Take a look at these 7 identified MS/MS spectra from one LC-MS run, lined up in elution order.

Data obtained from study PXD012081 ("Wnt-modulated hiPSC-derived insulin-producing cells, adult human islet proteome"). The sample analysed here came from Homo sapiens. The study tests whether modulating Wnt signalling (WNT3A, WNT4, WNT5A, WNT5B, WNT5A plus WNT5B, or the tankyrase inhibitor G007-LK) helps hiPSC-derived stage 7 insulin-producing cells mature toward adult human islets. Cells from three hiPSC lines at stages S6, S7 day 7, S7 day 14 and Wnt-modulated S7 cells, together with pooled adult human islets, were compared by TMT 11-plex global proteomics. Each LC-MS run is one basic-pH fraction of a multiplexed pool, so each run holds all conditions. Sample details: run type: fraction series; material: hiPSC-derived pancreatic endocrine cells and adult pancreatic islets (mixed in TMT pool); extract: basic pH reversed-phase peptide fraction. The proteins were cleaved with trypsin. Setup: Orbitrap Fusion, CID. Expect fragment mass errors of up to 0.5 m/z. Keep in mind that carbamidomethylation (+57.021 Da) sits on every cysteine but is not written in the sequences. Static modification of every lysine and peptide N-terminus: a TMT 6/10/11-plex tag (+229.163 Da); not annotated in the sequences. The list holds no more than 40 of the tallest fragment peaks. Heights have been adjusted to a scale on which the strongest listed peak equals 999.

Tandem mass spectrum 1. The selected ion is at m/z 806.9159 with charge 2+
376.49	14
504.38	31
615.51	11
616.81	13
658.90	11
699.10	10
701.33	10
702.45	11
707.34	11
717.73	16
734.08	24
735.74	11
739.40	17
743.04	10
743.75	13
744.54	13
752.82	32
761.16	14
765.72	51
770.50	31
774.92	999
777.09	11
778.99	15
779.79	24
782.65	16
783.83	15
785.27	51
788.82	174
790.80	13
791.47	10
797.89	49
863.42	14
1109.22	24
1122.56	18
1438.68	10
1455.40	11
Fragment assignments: 504.38 [y3], 797.89 [p-H2O^2], 1109.22 [b8]
Best candidate: SM[+15.9949]SQAETEGAK
Estimated confidence: fairly confident

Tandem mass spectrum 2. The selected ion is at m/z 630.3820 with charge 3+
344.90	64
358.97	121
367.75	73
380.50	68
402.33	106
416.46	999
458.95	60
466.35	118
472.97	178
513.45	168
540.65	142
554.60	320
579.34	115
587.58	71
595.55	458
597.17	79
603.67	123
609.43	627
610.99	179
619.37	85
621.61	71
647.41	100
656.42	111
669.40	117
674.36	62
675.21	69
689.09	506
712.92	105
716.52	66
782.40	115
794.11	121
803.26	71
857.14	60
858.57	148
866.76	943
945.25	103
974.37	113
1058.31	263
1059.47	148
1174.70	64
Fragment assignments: 402.33 [y5^2 or b5^2], 579.34 [b9^2], 609.43 [y9^2], 674.36 [y10^2]
Best candidate: LAEEMLGLARSLK
Estimated confidence: fairly confident

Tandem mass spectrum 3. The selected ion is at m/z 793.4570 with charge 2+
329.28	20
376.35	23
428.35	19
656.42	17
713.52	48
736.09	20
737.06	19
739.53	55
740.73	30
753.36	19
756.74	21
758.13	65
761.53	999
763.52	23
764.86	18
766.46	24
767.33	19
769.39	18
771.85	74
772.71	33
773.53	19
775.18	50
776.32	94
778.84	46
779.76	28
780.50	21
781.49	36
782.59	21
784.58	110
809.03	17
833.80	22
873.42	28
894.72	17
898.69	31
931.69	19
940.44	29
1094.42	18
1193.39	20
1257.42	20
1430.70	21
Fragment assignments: 329.28 [b1], 428.35 [b2], 713.52 [y6], 766.46 [y7-H2O], 873.42 [b7], 940.44 [y9]
Best candidate: VVAM[+15.9949]GVAPWGVVR
Estimated confidence: fairly confident

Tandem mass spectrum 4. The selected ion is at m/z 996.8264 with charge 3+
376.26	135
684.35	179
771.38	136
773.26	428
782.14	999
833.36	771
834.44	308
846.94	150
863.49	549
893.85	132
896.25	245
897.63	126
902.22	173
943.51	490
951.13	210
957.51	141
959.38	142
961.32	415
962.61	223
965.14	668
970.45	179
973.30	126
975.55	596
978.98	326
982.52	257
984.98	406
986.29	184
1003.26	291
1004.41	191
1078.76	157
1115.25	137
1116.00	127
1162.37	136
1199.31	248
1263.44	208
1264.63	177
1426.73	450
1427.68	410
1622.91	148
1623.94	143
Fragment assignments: 376.26 [y1], 771.38 [b5], 782.14 [y13^2], 833.36 [y5], 834.44 [y5 M+1], 863.49 [y14^2], 902.22 [b6], 973.30 [y7-H2O], 986.29 [b7-NH3], 1003.26 [b7], 1004.41 [b7 M+1], 1078.76 [b18^2], 1162.37 [y9], 1263.44 [b9], 1264.63 [b9 M+1], 1426.73 [b10], 1427.68 [b10 M+1], 1622.91 [b12], 1623.94 [b12 M+1]
Best candidate: NIEGQMTPYYPVGM[+15.9949]GNGTPCSLK
Estimated confidence: fairly confident

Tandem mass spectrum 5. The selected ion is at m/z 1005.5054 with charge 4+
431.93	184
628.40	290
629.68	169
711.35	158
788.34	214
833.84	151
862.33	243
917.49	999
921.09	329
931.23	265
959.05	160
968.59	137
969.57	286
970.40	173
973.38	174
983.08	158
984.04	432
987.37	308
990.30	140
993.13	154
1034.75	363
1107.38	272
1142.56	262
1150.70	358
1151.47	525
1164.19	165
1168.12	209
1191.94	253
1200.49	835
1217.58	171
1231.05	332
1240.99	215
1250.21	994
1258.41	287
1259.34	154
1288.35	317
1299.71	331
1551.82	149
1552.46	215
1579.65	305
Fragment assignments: 431.93 [y7^2 or y3], 628.40 [b4], 629.68 [b9^2], 711.35 [y10^2 or b10^2], 788.34 [b5], 833.84 [y20^3], 862.33 [y7], 917.49 [b6], 921.09 [y22^3], 1034.75 [y25^3], 1107.38 [y17^2], 1142.56 [y18-NH3^2 or y18-H2O^2], 1151.47 [y18^2], 1164.19 [y28^3], 1200.49 [y19^2], 1231.05 [y30^3], 1240.99 [y20-H2O^2], 1250.21 [y20^2], 1258.41 [b9], 1259.34 [b9 M+1], 1299.71 [y21^2 or b21^2], 1551.82 [y25^2], 1579.65 [b24^2]
Best candidate: VTVVCEPEDYVVVSTEMQSSESKDTSLETRR
Estimated confidence: confident

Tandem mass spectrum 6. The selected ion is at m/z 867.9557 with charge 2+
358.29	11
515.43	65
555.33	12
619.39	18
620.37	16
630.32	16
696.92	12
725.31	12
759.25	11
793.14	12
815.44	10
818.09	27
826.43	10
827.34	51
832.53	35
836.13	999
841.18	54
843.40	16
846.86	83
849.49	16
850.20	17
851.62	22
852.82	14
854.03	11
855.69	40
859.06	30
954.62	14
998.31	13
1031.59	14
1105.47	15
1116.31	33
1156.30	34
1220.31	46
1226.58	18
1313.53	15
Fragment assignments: 515.43 [y4], 859.06 [p-H2O^2], 1116.31 [y9], 1220.31 [b8]
Best candidate: QM[+15.9949]NPFIEDILNR
Estimated confidence: fairly confident

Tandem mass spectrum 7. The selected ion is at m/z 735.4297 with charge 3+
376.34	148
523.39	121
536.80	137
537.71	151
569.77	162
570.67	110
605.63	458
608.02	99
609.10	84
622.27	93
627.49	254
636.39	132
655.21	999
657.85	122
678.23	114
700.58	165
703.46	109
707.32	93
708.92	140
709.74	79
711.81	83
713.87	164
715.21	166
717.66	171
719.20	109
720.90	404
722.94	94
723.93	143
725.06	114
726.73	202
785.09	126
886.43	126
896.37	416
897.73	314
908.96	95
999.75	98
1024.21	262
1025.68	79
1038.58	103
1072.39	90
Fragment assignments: 376.34 [y1], 523.39 [y2], 569.77 [b5^2], 605.63 [b6^2], 636.39 [y3], 655.21 [b7^2], 700.58 [b2], 703.46 [b8^2], 785.09 [b9^2]
Best candidate: KIYCDAVPYLFK
Estimated confidence: confident